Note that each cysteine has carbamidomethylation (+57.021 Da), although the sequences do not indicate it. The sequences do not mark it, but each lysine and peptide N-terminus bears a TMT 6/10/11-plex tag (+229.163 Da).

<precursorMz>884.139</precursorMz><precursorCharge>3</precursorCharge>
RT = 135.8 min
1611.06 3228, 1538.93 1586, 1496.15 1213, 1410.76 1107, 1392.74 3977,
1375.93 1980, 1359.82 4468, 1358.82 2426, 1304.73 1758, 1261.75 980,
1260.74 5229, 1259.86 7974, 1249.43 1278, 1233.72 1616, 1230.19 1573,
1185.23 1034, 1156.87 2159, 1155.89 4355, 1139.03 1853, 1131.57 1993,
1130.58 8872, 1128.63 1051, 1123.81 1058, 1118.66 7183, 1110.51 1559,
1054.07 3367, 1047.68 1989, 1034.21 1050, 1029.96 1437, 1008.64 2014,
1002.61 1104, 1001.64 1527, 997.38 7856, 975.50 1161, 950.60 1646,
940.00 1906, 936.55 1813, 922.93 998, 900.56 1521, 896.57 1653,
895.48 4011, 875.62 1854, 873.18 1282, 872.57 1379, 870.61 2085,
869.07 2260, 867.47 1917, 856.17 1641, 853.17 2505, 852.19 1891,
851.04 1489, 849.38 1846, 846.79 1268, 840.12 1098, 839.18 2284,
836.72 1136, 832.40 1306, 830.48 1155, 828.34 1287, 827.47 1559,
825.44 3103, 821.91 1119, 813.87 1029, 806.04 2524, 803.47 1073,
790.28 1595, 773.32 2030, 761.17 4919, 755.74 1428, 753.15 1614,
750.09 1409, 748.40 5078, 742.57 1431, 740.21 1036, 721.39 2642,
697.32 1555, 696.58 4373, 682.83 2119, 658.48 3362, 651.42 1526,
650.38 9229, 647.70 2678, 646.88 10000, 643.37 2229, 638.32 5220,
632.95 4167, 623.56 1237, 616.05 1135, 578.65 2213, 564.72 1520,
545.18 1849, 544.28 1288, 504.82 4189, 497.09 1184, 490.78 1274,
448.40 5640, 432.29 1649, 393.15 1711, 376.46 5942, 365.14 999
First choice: TVNVHDLFHVEEDIDIIGVTR
ID confidence: 0.99
Not ruled out: n/a
Formula: C115[13C]4H189N30[15N]O37 | Monoisotopic mass: 2649.3965 Da | Explained intensity: 42% | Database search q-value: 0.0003 | Neutral mass: 2649.395 Da | Residues the ladder does not order: T1-N3, H5-D6, D13-I14, V19-R21
Labelled peaks: 432.29 y4; 658.48 y6; 773.32 y7; 1001.64 y9; 1130.58 y10; 1259.86 y11; 1358.82 y12; 748.40 y13²⁺; 821.91 y14²⁺; 544.28 b3; 643.37 b4; 895.48 b6; 448.40 b6²⁺; 1008.64 b7; 504.82 b7²⁺; 1155.89 b8; 578.65 b8²⁺; 646.88 b9²⁺; 696.58 b10²⁺; 761.17 b11²⁺; 825.44 b12²⁺; 997.38 b15²⁺; 1139.03 b18²⁺; 896.57 b6+i; 1002.61 y9+i; 1131.57 y10+i; 1156.87 b8+i; 1260.74 y11+i

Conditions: The sample was prepared from Paratrimastix pyriformis. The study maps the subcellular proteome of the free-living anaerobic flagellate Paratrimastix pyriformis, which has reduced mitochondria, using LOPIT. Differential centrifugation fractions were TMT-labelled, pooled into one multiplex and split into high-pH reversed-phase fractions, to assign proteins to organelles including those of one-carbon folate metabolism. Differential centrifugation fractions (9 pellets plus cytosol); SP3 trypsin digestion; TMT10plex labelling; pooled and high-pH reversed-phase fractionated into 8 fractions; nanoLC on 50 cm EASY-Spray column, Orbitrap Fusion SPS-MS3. The sample: material: cells; tmt channels: differential centrifugation subcellular fractions (LOPIT). Peptides were produced with trypsin as the protease. The instrument in this experiment was Orbitrap Fusion; ions were fragmented by CID. The fragment scans are low resolution (about ±0.5 m/z).